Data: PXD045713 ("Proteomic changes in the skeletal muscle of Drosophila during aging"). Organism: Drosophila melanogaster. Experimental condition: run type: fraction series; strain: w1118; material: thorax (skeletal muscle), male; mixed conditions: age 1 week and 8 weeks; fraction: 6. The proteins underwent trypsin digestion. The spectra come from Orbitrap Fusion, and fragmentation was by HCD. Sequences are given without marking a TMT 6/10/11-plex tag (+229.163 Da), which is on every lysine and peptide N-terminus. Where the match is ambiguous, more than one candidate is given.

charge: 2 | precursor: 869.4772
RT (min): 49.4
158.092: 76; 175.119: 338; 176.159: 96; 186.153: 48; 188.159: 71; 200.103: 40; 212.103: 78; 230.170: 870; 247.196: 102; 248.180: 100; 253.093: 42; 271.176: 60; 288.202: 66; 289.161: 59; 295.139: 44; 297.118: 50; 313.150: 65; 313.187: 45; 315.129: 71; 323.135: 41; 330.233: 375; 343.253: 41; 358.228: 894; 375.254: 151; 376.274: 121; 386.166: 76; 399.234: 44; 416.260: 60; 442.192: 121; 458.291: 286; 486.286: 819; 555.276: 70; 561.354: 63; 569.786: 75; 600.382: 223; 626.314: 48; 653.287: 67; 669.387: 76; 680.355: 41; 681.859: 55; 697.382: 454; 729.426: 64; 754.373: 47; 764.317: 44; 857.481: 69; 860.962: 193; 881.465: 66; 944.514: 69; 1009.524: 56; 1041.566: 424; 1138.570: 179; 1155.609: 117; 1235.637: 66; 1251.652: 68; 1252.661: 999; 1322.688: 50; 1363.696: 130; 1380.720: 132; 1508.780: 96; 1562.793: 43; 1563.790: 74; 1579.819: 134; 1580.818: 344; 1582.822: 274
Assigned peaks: 158.092 = y(1)-NH3 | 175.119 = y(1) | 200.103 = internal AQ | 212.103 = internal PN | 230.170 = whole tag | 271.176 = y(2)-NH3 | 288.202 = y(2) | 295.139 = internal PSQ-H2O | 313.150 = internal PSQ | 313.187 = internal LAQ | 330.233 = a(1) | 358.228 = b(1) | 399.234 = y(3)-NH3 | 416.260 = y(3) | 442.192 = internal PSQE | 458.291 = a(2) | 486.286 = b(2) | 555.276 = internal PSQEL | 600.382 = y(5) | 626.314 = internal PSQELA | 653.287 = internal PNPSQE | 669.387 = a(4) | 680.355 = b(4)-NH3 | 681.859 = y(12)-H2O++ | 697.382 = b(4) | 729.426 = y(6) | 857.481 = y(7) | 860.962 = prec-NH3++ | 881.465 = b(6) | 944.514 = y(8) | 1009.524 = b(7) | 1041.566 = y(9) | 1138.570 = b(8) | 1155.609 = y(10) | 1235.637 = y(11)-NH3 | 1251.652 = b(9) | 1252.661 = y(11) | 1322.688 = b(10) | 1363.696 = y(12)-NH3 | 1380.720 = y(12)
Best hit: QQPNPSQELAQIR [secure]
Molecular formula: C71[13C]4H125N22[15N]O24 | Precursor error: +1.5 ppm | Matched intensity: 78% | Bonds covered: 12 of 12 | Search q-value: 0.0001 | Measured neutral mass: 1736.940 Da